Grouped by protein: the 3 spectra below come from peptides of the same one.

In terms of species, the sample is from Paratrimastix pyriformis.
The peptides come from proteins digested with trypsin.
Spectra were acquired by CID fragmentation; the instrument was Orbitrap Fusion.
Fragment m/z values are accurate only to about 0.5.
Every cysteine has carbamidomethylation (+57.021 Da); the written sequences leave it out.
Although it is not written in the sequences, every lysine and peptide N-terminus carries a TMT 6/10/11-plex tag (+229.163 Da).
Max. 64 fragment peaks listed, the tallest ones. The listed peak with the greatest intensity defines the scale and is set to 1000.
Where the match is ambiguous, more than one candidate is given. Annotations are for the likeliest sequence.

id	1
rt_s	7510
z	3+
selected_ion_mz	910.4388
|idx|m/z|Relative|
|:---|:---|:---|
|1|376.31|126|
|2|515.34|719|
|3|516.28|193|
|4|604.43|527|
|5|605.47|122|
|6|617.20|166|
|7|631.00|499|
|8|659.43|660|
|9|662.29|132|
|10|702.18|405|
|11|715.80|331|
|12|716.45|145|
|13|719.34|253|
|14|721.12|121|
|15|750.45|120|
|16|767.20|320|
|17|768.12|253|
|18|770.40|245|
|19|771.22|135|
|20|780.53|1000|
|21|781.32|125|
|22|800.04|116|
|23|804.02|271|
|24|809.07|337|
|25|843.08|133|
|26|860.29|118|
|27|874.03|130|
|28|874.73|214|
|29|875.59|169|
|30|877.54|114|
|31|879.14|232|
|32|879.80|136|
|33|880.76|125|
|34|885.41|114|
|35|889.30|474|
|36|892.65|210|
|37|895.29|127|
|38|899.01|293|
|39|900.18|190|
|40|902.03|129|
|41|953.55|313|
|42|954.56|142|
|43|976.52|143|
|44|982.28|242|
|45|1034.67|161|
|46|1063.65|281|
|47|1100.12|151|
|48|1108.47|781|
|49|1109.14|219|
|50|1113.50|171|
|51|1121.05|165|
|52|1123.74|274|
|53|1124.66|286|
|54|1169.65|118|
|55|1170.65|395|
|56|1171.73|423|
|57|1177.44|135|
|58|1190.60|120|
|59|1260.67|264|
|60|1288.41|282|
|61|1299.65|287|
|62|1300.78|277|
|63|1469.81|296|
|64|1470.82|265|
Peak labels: y1 = 376.31, y3 = 604.43, y5 = 953.55, y6 = 1113.50, y7 = 1170.65, y8 = 1299.65, y10 = 1469.81, y11(2+) = 804.02, y12(2+) = 877.54, y15(2+) = 1034.67, y16(2+) = 1108.47, b3 = 515.34, b4 = 662.29, b5 = 719.34, b7 = 976.52, b8 = 1123.74, b9 = 1260.67, b9(2+) = 631.00, b10(2+) = 659.43, b11(2+) = 715.80, b12(2+) = 780.53, b13(2+) = 809.07, b14(2+) = 889.30, b15(2+) = 982.28, b16(2+) = 1063.65, b18(2+) = 1177.44, y4-NH3 = 750.45, b13-H2O(2+) = 800.04, b3 isotope = 516.28, y3 isotope = 605.47, y5 isotope = 954.56, y8 isotope = 1300.78, y10 isotope = 1470.82
Best hit: GIDFGPCFHGLEGCWYNNK
Conf.: firm
Other candidates: n/a

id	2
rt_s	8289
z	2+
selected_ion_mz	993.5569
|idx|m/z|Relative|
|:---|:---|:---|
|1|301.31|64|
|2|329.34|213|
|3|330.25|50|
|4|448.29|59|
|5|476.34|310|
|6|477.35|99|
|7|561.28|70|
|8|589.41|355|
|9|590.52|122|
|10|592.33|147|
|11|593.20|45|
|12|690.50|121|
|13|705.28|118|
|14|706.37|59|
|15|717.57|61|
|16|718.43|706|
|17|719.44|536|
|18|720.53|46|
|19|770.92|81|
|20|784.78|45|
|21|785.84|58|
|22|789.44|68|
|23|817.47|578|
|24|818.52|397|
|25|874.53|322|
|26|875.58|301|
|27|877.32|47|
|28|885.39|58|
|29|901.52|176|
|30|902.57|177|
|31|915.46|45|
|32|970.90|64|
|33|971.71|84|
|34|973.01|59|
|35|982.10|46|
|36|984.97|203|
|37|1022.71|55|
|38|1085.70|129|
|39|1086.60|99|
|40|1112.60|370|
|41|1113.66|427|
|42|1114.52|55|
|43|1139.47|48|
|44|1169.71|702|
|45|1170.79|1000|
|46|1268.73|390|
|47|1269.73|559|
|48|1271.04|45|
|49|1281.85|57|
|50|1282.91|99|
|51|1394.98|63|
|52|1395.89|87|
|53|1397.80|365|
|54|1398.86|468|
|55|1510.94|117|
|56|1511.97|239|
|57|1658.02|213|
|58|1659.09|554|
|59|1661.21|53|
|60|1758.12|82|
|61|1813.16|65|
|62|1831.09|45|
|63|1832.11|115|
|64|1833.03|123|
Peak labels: y4 = 448.29, y6 = 592.33, y7 = 705.28, y9 = 901.52, y11 = 1112.60, y12 = 1169.71, y13 = 1268.73, y14 = 1397.80, y15 = 1510.94, y16 = 1658.02, b1 = 329.34, b2 = 476.34, b3 = 589.41, b4 = 718.43, b5 = 817.47, b6 = 874.53, b7 = 971.71, b8 = 1085.70, b10 = 1281.85, b11 = 1394.98, a1 = 301.31, a4 = 690.50, a5 = 789.44, b2 isotope = 477.35, b3 isotope = 590.52, y6 isotope = 593.20, y7 isotope = 706.37, b8 isotope = 1086.60
Best hit: VFIEVGPNPVLSGMAAR
Conf.: firm
Other candidates: n/a

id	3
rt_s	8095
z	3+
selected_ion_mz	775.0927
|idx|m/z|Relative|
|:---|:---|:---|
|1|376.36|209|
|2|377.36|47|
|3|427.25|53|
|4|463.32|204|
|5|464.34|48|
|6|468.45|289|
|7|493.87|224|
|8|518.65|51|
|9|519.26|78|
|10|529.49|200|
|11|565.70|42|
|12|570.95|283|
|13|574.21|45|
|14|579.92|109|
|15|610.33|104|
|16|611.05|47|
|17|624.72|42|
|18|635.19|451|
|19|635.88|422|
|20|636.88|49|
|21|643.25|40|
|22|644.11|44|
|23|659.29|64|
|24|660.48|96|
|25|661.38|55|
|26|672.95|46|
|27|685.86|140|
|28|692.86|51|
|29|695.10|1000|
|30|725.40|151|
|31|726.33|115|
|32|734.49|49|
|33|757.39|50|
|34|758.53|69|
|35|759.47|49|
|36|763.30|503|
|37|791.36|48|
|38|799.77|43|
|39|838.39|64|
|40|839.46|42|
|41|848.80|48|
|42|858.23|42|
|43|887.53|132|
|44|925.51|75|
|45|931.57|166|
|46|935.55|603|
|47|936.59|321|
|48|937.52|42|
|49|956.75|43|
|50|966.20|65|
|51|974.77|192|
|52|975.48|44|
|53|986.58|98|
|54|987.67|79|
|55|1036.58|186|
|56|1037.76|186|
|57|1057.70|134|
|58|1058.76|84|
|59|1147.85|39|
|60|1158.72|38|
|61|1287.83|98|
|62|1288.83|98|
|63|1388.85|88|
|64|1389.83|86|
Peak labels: y1 = 376.36, y2 = 463.32, y3 = 610.33, y4 = 725.40, y5 = 838.39, y6 = 935.55, y6(2+) = 468.45, y7 = 1036.58, b4 = 659.29, b5 = 758.53, b6 = 887.53, b7 = 986.58, b7(2+) = 493.87, b8 = 1057.70, b8(2+) = 529.49, b9 = 1158.72, b9(2+) = 579.92, b10 = 1287.83, b11 = 1388.85, b11(2+) = 695.10, y10-H2O(2+) = 660.48, b9-H2O(2+) = 570.95, b10-H2O(2+) = 635.19, b11-H2O(2+) = 685.86, b12-H2O(2+) = 734.49, b16(2+) or y16-H2O(2+) = 974.77, y1 isotope = 377.36, y2 isotope = 464.34, y5 isotope = 839.46, y6 isotope = 936.59, b8 isotope = 1058.76, b10 isotope = 1288.83, b11 isotope = 1389.83
Best hit: QIGMVEVATETPIDFSK
Conf.: firm
Other candidates: n/a

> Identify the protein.
Narbonolide/10-deoxymethynolide synthase PikA1 (PAPYR_8948, A0ABQ8U9J5).